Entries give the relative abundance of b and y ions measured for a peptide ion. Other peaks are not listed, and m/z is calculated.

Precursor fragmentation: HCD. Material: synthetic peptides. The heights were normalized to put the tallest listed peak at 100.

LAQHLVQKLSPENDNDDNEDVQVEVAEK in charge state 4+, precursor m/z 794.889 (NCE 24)
147.113 / 7 "y1"
276.155 / 10 "y2"
337.690 / 5 "y6++"
347.193 / 28 "y3"
401.719 / 12 "y7++"
446.261 / 16 "y4"
450.246 / 1 "b4"
451.253 / 16 "y8++"
459.780 / 2 "b8++"
516.322 / 12 "b9++"
525.283 / 2 "b14+++"
559.838 / 43 "b10++"
563.330 / 6 "b5"
575.304 / 44 "y5"
601.639 / 4 "b16+++"
639.982 / 2 "b17+++"
662.398 / 7 "b6"
672.885 / 11 "b12++"
674.372 / 69 "y6"
677.996 / 6 "b18+++"
721.010 / 33 "b19+++"
729.907 / 9 "b13++"
759.352 / 17 "b20+++"
787.420 / 14 "b14++"
790.457 / 7 "b7"
792.375 / 9 "b21+++"
802.430 / 94 "y7"
835.061 / 6 "b22+++"
844.442 / 15 "b15++"
868.084 / 8 "b23+++"
901.499 / 30 "y8"
901.955 / 25 "b16++"
959.469 / 44 "b17++"
1016.526 / 77 "y9"
1031.636 / 2 "b9"
1081.011 / 20 "b19++"
1118.668 / 10 "b10"
1129.998 / 32 "y20++"
1138.525 / 100 "b20++"
1145.568 / 7 "y10"
1188.059 / 20 "b21++"
1252.088 / 11 "b22++"

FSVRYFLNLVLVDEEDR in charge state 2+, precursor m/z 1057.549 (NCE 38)
175.119 / 100 "y1"
235.108 / 15 "b2"
290.146 / 49 "y2"
419.188 / 21 "y3"
490.277 / 24 "b4"
514.272 / 9 "b8++"
548.231 / 99 "y4"
570.814 / 7 "b9++"
653.341 / 4 "b5"
663.258 / 13 "y5"
762.326 / 10 "y6"
800.409 / 5 "b6"
875.411 / 21 "y7"
890.965 / 4 "y14++"
913.493 / 8 "b7"
940.499 / 6 "y15++"
974.479 / 19 "y8"
984.015 / 3 "y16++"
1027.536 / 23 "b8"
1087.563 / 12 "y9"
1140.620 / 17 "b9"
1201.606 / 17 "y10"
1239.688 / 16 "b10"
1314.690 / 17 "y11"
1352.772 / 10 "b11"
1451.841 / 5 "b12"
1461.758 / 17 "y12"
1566.868 / 28 "b13"
1624.822 / 15 "y13"
1695.911 / 4 "b14"
1824.953 / 1 "b15"
1939.980 / 6 "b16"

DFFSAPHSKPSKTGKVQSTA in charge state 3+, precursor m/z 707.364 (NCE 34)
191.103 / 13 "y2"
263.103 / 100 "b2"
278.135 / 2 "y3"
406.193 / 8 "y4"
410.171 / 22 "b3"
460.264 / 2 "y9++"
497.203 / 8 "b4"
505.262 / 2 "y5"
552.306 / 9 "y11++"
568.240 / 2 "b5"
616.354 / 3 "y12++"
633.357 / 6 "y6"
659.870 / 8 "y13++"
690.378 / 9 "y7"
728.399 / 18 "y14++"
776.926 / 67 "y15++"
791.426 / 19 "y8"
812.444 / 15 "y16++"
855.960 / 35 "y17++"
919.521 / 3 "y9"
929.495 / 31 "y18++"
1006.553 / 5 "y10"
1103.605 / 29 "y11"
1231.700 / 4 "y12"
1318.733 / 6 "y13"

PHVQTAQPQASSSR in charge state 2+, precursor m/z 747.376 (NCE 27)
235.119 / 100 "b2"
334.187 / 25 "b3"
462.246 / 25 "b4"
634.331 / 12 "b6"
698.850 / 62 "y13++"
732.363 / 75 "y7"
762.389 / 50 "b7"
860.422 / 25 "y8"
931.459 / 25 "y9"
1032.507 / 38 "y10"
1160.565 / 62 "y11"
1259.634 / 75 "y12"

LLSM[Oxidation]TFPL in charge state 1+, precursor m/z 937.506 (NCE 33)
227.175 / 18 "b2"
229.155 / 100 "y2"
314.207 / 17 "b3"
376.223 / 26 "y3"
461.243 / 13 "b4"
562.291 / 31 "b5"
709.359 / 18 "b6"

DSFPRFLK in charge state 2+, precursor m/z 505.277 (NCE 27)
147.113 / 31 "y1"
203.066 / 18 "b2"
260.197 / 4 "y2"
330.713 / 17 "y5++"
350.135 / 3 "b3"
375.682 / 2 "b6++"
404.247 / 43 "y6++"
407.265 / 2 "y3"
447.763 / 70 "y7++"
563.366 / 4 "y4"
603.289 / 4 "b5"
660.419 / 100 "y5"
750.357 / 11 "b6"
807.488 / 15 "y6"
863.441 / 29 "b7"

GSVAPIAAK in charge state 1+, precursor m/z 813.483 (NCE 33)
147.113 / 5 "y1"
218.150 / 7 "y2"
244.129 / 15 "b3"
289.187 / 33 "y3"
315.166 / 15 "b4"
402.271 / 3 "y4"
412.219 / 10 "b5"
499.324 / 100 "y5"
525.303 / 8 "b6"
570.361 / 20 "y6"
596.340 / 10 "b7"
667.377 / 5 "b8"
669.429 / 4 "y7"

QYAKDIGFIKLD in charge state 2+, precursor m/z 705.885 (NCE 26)
247.129 / 30 "y2"
292.129 / 41 "b2"
363.166 / 26 "b3"
375.224 / 100 "y3"
488.308 / 26 "y4"
582.824 / 22 "b10++"
639.366 / 93 "b11++"
641.856 / 15 "y11++"
692.398 / 26 "y6"
805.482 / 19 "y7"
920.509 / 22 "y8"
923.462 / 33 "b8"
1036.546 / 85 "b9"
1048.604 / 26 "y9"
1119.641 / 41 "y10"
1164.641 / 11 "b10"

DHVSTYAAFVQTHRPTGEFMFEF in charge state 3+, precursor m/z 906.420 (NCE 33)
166.086 / 13 "y1"
253.093 / 100 "b2"
295.129 / 3 "y2"
352.162 / 41 "b3"
423.193 / 4 "b8++"
439.194 / 6 "b4"
442.197 / 3 "y3"
540.241 / 3 "b5"
703.305 / 3 "b6"
774.342 / 7 "b7"
807.395 / 2 "b14++"
845.379 / 10 "b8"
992.447 / 5 "b9"
999.477 / 7 "b18++"
1073.011 / 6 "b19++"
1091.516 / 2 "b10"
1138.531 / 4 "b20++"
1140.033 / 1 "y19++"
1183.549 / 2 "y20++"
1260.572 / 1 "y10"
1397.631 / 1 "y11"

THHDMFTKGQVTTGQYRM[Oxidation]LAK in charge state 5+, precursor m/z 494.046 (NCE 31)
147.113 / 68 "y1"
188.590 / 14 "b3++"
218.150 / 29 "y2"
239.114 / 76 "b2"
246.104 / 59 "b4++"
311.624 / 14 "b5++"
376.173 / 37 "b3"
385.158 / 9 "b6++"
428.205 / 8 "b11+++"
435.682 / 6 "b7++"
491.200 / 100 "b4"
491.761 / 41 "y8++"
532.956 / 15 "y14+++"
542.284 / 99 "y9++"
566.638 / 18 "y15+++"
592.269 / 44 "b10++"
592.808 / 87 "y10++"
615.661 / 25 "y16+++"
622.240 / 39 "b5"
641.803 / 28 "b11++"
712.663 / 6 "b18+++"
734.882 / 48 "y13++"
769.309 / 23 "b6"
798.930 / 9 "y14++"
870.356 / 7 "b7"
982.514 / 7 "y8"
1184.609 / 5 "y10"

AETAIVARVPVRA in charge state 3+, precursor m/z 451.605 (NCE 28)
201.087 / 16 "b2"
302.135 / 2 "b3"
384.746 / 4 "y7++"
434.280 / 13 "y8++"
442.277 / 3 "y4"
490.822 / 18 "y9++"
526.340 / 24 "y10++"
541.346 / 5 "y5"
576.864 / 100 "y11++"
632.380 / 12 "b12++"
641.385 / 9 "y12++"

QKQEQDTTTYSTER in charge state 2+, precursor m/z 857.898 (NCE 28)
175.119 / 3 "y1"
257.161 / 4 "b2"
304.162 / 1 "y2"
385.219 / 6 "b3"
405.209 / 2 "y3"
492.241 / 7 "y4"
514.262 / 2 "b4"
642.321 / 1 "b5"
655.305 / 5 "y5"
729.821 / 2 "y12++"
756.352 / 4 "y6"
757.348 / 4 "b6"
793.868 / 8 "y13++"
857.400 / 20 "y7"
858.395 / 100 "b7"
958.448 / 13 "y8"
959.443 / 3 "b8"
1073.475 / 11 "y9"
1201.533 / 11 "y10"
1330.576 / 15 "y11"
1458.634 / 17 "y12"